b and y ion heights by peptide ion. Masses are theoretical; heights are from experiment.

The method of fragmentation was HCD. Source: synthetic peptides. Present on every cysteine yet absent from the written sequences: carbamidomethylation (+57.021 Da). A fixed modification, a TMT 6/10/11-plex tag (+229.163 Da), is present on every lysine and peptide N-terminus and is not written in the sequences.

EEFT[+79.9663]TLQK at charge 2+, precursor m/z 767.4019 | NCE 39
(359.213 71) b(1)
(376.276 100) y(1)
(488.255 84) b(2)
(504.334 54) y(2)
(617.418 31) y(3)
(635.324 32) b(3)

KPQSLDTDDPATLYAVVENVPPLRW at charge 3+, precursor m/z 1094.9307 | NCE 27
(361.198 15) y(2)
(564.345 21) b(6)(2+)
(571.335 6) y(4)
(587.428 9) b(1)
(614.869 6) b(7)(2+)
(668.388 88) y(5)
(672.382 27) b(8)(2+)
(729.896 100) b(9)(2+)
(767.456 9) y(6)
(813.941 18) b(11)(2+)
(864.478 36) y(15)(2+)
(881.499 15) y(7)
(913.004 6) y(16)(2+)
(921.006 36) b(13)(2+)
(1002.538 36) b(14)(2+)
(1010.542 21) y(8)
(1038.057 58) b(15)(2+)
(1087.591 42) b(16)(2+)
(1109.610 27) y(9)
(1137.125 18) b(17)(2+)
(1201.646 15) b(18)(2+)
(1208.679 21) y(10)
(1258.668 18) b(19)(2+)
(1279.716 18) y(11)
(1308.202 64) b(20)(2+)
(1442.779 15) y(12)
(1458.784 12) b(9)
(1825.001 9) y(16)

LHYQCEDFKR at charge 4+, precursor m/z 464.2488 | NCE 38
(175.119 28) y(1)
(240.660 28) b(2)(2+)
(266.692 3) y(2)(2+)
(322.192 5) b(3)(2+)
(340.226 79) y(3)(2+)
(343.254 100) b(1)
(386.221 12) b(4)(2+)
(397.740 17) y(4)(2+)
(462.261 14) y(5)(2+)
(466.237 4) b(5)(2+)
(480.313 94) b(2)
(504.580 5) y(9)(3+)
(530.758 1) b(6)(2+)
(542.276 51) y(6)(2+)
(588.271 4) b(7)(2+)
(606.306 28) y(7)(2+)
(643.377 11) b(3)
(679.445 1) y(3)
(687.837 19) y(8)(2+)
(771.435 4) b(4)

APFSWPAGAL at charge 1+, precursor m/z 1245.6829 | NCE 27
(301.207 17) b(1)
(398.260 2) b(2)
(428.250 27) y(5)
(545.328 12) b(3)
(614.330 10) y(6)
(632.361 30) b(4)
(818.440 100) b(5)
(915.493 2) b(6)
(945.483 37) y(9)
(986.530 14) b(7)
(1043.551 9) b(8)
(1114.588 22) b(9)

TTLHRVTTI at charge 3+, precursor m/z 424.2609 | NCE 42
(132.102 33) y(1)
(233.150 12) y(2)
(331.218 54) b(1)
(341.708 13) b(4)(2+)
(419.758 58) b(5)(2+)
(420.259 21) y(7)(2+)
(432.266 100) b(2)
(433.266 13) y(4)
(469.293 5) b(6)(2+)
(519.817 5) b(7)(2+)
(545.350 58) b(3)
(589.367 12) y(5)
(682.409 15) b(4)
(726.426 10) y(6)

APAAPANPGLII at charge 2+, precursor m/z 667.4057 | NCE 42
(132.102 1) y(1)
(245.186 5) y(2)
(301.207 25) b(1)
(398.260 2) b(2)
(469.297 18) b(3)
(512.344 12) y(5)
(540.334 100) b(4)
(637.387 2) b(5)
(708.424 26) b(6)
(794.477 6) y(8)
(822.467 44) b(7)
(976.541 6) b(9)